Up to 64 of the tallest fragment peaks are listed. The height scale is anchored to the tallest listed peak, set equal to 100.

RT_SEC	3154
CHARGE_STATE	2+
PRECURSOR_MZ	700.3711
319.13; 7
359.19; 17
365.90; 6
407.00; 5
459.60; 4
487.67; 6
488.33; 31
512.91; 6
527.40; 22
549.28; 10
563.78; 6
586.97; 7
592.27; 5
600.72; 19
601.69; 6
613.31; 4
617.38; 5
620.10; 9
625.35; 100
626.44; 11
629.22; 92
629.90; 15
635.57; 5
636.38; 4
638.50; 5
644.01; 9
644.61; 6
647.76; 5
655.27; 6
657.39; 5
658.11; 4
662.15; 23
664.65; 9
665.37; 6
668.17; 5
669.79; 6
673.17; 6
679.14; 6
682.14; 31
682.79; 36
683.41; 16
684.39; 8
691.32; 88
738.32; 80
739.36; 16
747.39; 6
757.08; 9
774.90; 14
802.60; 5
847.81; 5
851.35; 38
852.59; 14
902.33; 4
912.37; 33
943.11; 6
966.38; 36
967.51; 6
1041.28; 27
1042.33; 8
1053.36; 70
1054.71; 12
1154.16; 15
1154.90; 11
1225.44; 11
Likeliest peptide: AAGFSDIIHELAR
Conf.: very high
Mods: none; Monoisotopic mass: 1398.7256 Da; Mass error: +1.5 ppm; Matched intensity: 69%; Backbone bonds with an ion: 11 of 12; Termini: one end was not made by the enzyme; Residues the ladder does not order: L11-A12
Assignments:
mz,ion
625.35,y5
629.22,y11++
691.32,precursor-H2O++
738.32,y6
1053.36,y9
851.35,y7
966.38,y8
912.37,b9
488.33,y4
1041.28,b10
662.15,b7
527.40,y9++
600.72,y10++
359.19,y3
739.36,y6 iso1
626.44,y5 iso1
1225.44,b12
549.28,b6
757.08,b8-H2O
644.01,b7-H2O
664.65,y12++
1042.33,b10 iso1
319.13,a4
967.51,y8 iso1

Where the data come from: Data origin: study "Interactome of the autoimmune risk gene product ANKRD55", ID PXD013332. organism=Homo sapiens. Conditions of this sample: strain: HEK293; material: cells; genotype: overexpression of FLAG-ANKRD55 isoform 001; extract: total protein extract, FLAG immunoprecipitate; method: nanoLC-MS/MS, LTQ Orbitrap XL, DDA CID. Digestion protease: trypsin. Peptide fragmentation: CID. Fragment tolerance: 0.5 m/z.